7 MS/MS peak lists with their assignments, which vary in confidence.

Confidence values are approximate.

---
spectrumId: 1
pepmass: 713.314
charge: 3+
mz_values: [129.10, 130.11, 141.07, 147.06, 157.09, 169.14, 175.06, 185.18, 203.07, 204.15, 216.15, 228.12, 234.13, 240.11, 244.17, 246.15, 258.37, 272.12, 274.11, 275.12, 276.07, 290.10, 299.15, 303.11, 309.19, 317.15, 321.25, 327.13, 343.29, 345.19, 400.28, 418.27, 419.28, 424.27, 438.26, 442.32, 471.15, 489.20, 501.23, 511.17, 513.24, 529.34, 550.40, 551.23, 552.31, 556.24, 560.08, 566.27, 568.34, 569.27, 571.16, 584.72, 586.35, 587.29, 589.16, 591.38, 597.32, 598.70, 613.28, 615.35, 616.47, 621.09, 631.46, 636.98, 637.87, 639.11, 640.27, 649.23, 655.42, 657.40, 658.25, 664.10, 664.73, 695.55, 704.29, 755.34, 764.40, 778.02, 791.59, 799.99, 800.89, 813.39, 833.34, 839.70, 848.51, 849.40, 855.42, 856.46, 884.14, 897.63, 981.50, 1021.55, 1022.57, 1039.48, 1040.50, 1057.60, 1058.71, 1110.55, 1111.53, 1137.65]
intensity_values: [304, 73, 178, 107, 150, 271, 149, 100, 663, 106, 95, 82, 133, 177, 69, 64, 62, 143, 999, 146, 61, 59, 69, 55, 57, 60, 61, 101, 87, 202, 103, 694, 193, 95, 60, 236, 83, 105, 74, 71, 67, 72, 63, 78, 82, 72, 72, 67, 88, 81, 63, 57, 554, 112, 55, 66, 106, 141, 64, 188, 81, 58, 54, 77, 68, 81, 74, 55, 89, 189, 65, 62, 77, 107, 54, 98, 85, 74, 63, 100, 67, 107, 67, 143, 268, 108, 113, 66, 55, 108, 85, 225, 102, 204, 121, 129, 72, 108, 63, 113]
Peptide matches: {"SDAAPAASDSKPSS(ph)AEPAPSSK": "40%", "SDAAPAAS(ph)DSKPSSAEPAPSSK": "25%", "SDAAPAASDS(ph)KPSSAEPAPSSK": "20%", "SDAAPAASDSKPS(ph)SAEPAPSSK": "10%"}
Localization is not certain.
Source protein: Brain acid soluble protein 1 (Basp1, Q91XV3); Position in protein: 160-181
Peak labels (top candidate):
m/z 129.10: y1-H2O
m/z 147.06: y1
m/z 175.06: a2
m/z 185.18: b2-H2O
m/z 203.07: b2
m/z 216.15: y2-H2O
m/z 234.13: y2
m/z 246.15: a3
m/z 274.11: b3
m/z 317.15: a4
m/z 321.25: y3
m/z 327.13: b4-H2O
m/z 345.19: b4
m/z 400.28: y4-H2O
m/z 418.27: y4
m/z 419.28: y4 M+1
m/z 424.27: b5-H2O
m/z 442.32: b5
m/z 489.20: y5
m/z 501.23: b11 2+
m/z 513.24: b6
m/z 568.34: y6-H2O
m/z 586.35: y6
m/z 587.29: y6 M+1
m/z 764.40: y16-H3PO4 2+
m/z 778.02: y15 2+
m/z 799.99: y17-H3PO4 2+
m/z 813.39: y16 2+
m/z 855.42: y9-H3PO4 or b10-H2O
m/z 884.14: y19-H3PO4 2+
m/z 897.63: y18 2+
m/z 1040.50: y10
m/z 1137.65: y11

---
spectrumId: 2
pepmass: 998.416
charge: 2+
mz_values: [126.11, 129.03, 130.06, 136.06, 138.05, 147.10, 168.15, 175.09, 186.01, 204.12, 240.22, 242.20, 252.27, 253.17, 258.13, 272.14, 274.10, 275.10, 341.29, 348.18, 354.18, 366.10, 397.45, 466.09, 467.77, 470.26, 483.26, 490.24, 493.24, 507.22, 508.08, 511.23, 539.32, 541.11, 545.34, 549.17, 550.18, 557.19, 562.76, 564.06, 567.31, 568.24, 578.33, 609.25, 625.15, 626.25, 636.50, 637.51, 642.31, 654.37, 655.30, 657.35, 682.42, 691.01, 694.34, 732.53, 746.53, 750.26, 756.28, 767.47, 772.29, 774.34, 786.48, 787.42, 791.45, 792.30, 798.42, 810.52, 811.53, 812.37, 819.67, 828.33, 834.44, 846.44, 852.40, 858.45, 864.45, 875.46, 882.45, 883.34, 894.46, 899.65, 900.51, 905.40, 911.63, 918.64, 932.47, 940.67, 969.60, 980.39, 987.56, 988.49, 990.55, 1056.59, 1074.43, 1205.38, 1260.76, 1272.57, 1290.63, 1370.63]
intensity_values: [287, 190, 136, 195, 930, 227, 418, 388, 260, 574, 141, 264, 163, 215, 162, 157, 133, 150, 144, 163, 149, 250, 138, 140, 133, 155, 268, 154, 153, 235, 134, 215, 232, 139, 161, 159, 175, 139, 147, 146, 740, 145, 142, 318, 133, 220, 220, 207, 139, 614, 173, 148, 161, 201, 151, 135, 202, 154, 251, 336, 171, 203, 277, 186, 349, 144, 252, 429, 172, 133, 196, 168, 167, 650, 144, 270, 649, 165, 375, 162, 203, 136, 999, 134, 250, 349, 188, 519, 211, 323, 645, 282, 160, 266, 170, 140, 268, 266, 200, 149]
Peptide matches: {"STANHDSES(ph)PVHSPSAHR": "50%", "STANHDS(ph)ESPVHSPSAHR": "45%"}
Localization is not certain.
Source protein: Lysosomal-trafficking regulator (Lyst, P97412); Position in protein: 2552-2569
Peak labels (top candidate):
m/z 175.09: y1
m/z 242.20: b3-H2O
m/z 470.26: y4
m/z 483.26: a5
m/z 493.24: b5-H2O
m/z 511.23: b5
m/z 567.31: y5
m/z 568.24: y5 M+1
m/z 609.25: b6-NH3
m/z 626.25: b6
m/z 642.31: y11 2+
m/z 654.37: y6
m/z 655.30: y6 M+1
m/z 791.45: y7
m/z 792.30: y7 M+1
m/z 987.56: y9
m/z 988.49: y9 M+1
m/z 1056.59: y10-H3PO4
m/z 1272.57: y12-H3PO4
m/z 1370.63: y12

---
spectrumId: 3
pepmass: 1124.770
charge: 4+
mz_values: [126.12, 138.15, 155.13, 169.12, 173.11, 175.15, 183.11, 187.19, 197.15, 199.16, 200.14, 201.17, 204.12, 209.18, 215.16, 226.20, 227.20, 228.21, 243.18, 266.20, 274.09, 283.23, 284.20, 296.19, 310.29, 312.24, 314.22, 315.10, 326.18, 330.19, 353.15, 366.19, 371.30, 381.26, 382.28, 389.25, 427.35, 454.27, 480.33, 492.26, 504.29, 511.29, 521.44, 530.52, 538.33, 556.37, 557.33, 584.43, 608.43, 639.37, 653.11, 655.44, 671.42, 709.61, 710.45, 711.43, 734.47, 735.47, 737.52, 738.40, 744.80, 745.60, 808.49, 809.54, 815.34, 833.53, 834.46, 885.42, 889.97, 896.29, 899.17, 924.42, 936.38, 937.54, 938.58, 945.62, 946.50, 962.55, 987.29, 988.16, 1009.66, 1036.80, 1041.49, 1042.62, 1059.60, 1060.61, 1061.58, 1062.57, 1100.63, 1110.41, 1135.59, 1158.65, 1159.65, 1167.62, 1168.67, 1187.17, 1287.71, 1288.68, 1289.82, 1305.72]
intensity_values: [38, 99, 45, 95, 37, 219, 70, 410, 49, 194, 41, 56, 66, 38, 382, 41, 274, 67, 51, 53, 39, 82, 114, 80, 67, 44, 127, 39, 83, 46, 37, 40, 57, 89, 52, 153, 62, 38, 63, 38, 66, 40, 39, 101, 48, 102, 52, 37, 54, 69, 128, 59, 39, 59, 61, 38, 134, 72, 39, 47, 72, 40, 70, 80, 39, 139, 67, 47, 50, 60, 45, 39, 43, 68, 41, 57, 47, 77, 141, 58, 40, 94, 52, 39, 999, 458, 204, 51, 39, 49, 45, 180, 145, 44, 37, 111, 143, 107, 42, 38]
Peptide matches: unassigned

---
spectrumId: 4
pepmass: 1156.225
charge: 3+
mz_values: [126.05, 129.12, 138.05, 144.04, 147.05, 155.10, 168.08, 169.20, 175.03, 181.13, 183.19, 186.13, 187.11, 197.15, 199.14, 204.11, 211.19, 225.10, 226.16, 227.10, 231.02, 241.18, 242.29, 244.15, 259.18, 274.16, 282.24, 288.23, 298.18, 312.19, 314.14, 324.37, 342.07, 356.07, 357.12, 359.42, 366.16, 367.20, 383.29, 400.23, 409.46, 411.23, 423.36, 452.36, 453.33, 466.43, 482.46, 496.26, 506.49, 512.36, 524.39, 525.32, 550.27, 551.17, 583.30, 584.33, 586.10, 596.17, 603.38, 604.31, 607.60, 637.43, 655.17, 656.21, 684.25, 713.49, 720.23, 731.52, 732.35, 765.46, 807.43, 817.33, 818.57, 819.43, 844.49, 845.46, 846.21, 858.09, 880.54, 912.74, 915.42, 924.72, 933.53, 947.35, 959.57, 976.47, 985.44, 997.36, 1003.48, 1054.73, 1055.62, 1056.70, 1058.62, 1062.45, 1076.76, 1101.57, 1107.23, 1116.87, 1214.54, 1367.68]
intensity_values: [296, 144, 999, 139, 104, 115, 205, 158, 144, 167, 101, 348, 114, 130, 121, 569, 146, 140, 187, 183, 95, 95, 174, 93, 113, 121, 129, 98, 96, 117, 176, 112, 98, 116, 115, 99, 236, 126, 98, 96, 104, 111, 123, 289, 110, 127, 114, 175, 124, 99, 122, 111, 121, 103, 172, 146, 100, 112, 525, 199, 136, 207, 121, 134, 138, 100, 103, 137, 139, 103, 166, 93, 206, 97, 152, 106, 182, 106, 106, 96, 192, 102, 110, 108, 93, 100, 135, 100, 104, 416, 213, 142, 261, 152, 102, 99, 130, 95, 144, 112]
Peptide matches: {"HSGTS(ph)PQASPALLTEEGSPTAPTDPILKPEETK": "90%", "HSGT(ph)SPQASPALLTEEGSPTAPTDPILKPEETK": "5%"}
Localization is not certain.
Modified residues: phosphorylation on S5; Monoisotopic mass: 3465.6552 Da; Share of listed intensity explained: 24%; Source protein: Serine/threonine-protein kinase LMTK2 (Lmtk2, Q3TYD6); Position in protein: 780-812; Order not fixed by the main ion series: H1-S2, Q7-S9, P10-A11, L13-A21, P22-D24, P25-I26, E30-T32
Peak labels (top candidate):
m/z 129.12: y1-H2O
m/z 147.05: y1
m/z 197.15: a2
m/z 225.10: b2
m/z 282.24: b3
m/z 324.37: b6 2+
m/z 383.29: b4
m/z 506.49: y4
m/z 550.27: b5
m/z 603.38: y5
m/z 604.31: y5 M+1
m/z 713.49: y6-H2O
m/z 731.52: y6
m/z 844.49: y7
m/z 845.46: y7 M+1
m/z 915.42: b9-H2O or b19-H3PO4 2+
m/z 933.53: b9
m/z 1003.48: b11-H3PO4
m/z 1054.73: y9
m/z 1055.62: y9 M+1
m/z 1101.57: b11
m/z 1214.54: b12
m/z 1367.68: y12

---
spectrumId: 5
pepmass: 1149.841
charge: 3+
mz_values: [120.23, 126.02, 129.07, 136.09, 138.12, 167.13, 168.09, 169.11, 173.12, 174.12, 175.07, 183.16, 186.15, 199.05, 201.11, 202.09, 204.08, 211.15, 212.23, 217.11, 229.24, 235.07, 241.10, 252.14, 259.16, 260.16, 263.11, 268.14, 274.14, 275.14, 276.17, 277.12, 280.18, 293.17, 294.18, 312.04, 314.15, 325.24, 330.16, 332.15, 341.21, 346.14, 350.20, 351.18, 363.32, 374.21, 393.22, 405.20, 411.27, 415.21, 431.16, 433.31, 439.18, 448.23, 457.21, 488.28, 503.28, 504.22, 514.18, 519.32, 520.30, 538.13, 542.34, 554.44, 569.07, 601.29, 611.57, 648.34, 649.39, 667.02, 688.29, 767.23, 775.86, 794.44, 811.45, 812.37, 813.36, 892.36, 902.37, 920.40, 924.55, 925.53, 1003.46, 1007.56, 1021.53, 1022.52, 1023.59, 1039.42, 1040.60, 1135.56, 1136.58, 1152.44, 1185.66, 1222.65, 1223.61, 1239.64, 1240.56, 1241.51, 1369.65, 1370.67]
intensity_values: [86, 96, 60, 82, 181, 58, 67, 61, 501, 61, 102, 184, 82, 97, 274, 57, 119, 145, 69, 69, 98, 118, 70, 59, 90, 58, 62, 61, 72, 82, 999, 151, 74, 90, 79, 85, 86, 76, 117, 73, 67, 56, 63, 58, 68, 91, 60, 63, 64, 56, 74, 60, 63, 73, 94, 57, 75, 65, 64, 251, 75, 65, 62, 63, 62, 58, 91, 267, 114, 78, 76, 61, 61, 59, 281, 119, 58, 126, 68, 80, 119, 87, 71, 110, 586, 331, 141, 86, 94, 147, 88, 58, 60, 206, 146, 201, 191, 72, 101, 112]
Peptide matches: {"SLFGFSGSHSYS(ph)PITVESDFSNPLYEAGDTR": "55%", "SLFGFSGSHSYSPIT(ph)VESDFSNPLYEAGDTR": "25%", "SLFGFSGSHSYSPITVES(ph)DFSNPLYEAGDTR": "15%"}
Localization is not certain.
Source protein: Seizure 6-like protein 2 (Sez6l2, Q4V9Z5); Position in protein: 874-904
Peak labels (top candidate):
m/z 120.23: Imm-F
m/z 136.09: Imm-Y
m/z 173.12: a2
m/z 175.07: y1
m/z 183.16: b2-H2O
m/z 201.11: b2
m/z 259.16: y2-NH3
m/z 276.17: y2
m/z 330.16: b3-H2O
m/z 374.21: y3-NH3
m/z 405.20: b4
m/z 448.23: y4
m/z 519.32: y5
m/z 520.30: y5 M+1
m/z 648.34: y6
m/z 649.39: y6 M+1
m/z 775.86: b15-H3PO4 2+
m/z 794.44: y7-NH3
m/z 811.45: y7
m/z 812.37: y7 M+1
m/z 902.37: b9-H2O
m/z 920.40: b9
m/z 924.55: y8
m/z 925.53: y8 M+1
m/z 1003.46: y9-H2O
m/z 1007.56: b10 or y18 2+
m/z 1021.53: y9
m/z 1022.52: y9 M+1
m/z 1135.56: y10
m/z 1136.58: y10 M+1
m/z 1222.65: y11
m/z 1223.61: y11 M+1
m/z 1239.64: b12-H3PO4
m/z 1240.56: b12-H3PO4 M+1
m/z 1369.65: y12

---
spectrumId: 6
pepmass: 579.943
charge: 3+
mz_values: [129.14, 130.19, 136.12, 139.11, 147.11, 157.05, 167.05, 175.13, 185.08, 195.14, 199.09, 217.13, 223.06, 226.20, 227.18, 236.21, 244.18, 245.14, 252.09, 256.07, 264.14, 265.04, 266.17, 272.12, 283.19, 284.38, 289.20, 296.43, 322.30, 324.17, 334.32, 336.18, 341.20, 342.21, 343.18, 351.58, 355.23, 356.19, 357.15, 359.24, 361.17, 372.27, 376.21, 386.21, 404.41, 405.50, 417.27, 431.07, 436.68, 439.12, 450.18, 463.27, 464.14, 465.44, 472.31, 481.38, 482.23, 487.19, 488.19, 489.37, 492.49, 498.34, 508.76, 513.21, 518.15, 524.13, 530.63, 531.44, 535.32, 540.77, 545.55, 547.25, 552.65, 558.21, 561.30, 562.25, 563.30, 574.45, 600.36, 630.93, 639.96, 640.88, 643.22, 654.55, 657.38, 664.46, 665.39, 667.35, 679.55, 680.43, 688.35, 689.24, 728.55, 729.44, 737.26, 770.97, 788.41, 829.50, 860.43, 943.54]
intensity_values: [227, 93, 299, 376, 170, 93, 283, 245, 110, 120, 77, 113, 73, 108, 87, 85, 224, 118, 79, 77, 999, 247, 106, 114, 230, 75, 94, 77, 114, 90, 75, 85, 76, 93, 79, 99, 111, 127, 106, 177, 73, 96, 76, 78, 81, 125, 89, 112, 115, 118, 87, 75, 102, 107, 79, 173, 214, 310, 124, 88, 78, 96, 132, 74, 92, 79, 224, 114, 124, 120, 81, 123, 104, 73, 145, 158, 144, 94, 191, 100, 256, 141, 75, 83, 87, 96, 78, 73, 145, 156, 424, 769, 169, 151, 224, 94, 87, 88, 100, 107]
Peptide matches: no peptide assigned

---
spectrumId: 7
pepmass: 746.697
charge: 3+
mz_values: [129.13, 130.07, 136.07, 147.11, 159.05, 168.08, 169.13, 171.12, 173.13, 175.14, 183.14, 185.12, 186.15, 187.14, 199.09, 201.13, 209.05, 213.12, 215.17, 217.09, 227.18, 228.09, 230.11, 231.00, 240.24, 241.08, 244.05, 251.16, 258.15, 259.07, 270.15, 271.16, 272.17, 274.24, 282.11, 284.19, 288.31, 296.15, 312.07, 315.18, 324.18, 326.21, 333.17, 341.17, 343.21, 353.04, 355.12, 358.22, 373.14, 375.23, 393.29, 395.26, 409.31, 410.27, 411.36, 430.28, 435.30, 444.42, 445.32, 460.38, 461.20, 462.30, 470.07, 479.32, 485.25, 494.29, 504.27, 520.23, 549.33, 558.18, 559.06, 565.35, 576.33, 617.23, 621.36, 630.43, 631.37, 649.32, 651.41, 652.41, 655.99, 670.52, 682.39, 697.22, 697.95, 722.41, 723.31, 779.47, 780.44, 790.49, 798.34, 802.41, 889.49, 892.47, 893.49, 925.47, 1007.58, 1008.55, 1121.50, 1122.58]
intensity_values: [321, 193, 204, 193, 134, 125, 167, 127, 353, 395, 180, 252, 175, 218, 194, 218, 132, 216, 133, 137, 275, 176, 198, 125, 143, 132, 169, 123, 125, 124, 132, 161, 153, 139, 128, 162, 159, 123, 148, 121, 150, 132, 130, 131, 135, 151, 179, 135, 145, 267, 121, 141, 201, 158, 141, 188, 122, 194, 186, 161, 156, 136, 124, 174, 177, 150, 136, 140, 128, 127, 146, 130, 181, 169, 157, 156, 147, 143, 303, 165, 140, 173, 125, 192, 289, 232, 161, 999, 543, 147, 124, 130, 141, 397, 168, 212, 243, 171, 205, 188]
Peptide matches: {"QGLKS(ph)PPESLNDLGAFESLR": "90%", "QGLKSPPES(ph)LNDLGAFESLR": "10%"}
Localization is not certain.
Modified residues: phosphorylation on S5; Monoisotopic mass: 2237.0729 Da; Share of listed intensity explained: 27%; Source protein: Syndetin (Vps50, Q8CI71); Position in protein: 11-30; Order not fixed by the main ion series: Q1-L10
Peak labels (top candidate):
m/z 168.08: b2-H2O
m/z 175.14: y1
m/z 271.16: a3 or y2-NH3
m/z 288.31: y2
m/z 358.22: y3-NH3
m/z 375.23: y3
m/z 409.31: b4-H2O
m/z 504.27: y4
m/z 651.41: y5
m/z 652.41: y5 M+1
m/z 722.41: y6
m/z 779.47: y7
m/z 780.44: y7 M+1
m/z 892.47: y8
m/z 893.49: y8 M+1
m/z 1007.58: y9
m/z 1008.55: y9 M+1
m/z 1121.50: y10

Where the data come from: The sample is from Mus musculus. Tandem mass spectra were obtained on Orbitrap Fusion Lumos. Fragment masses are of low resolution, good to about 0.5 m/z.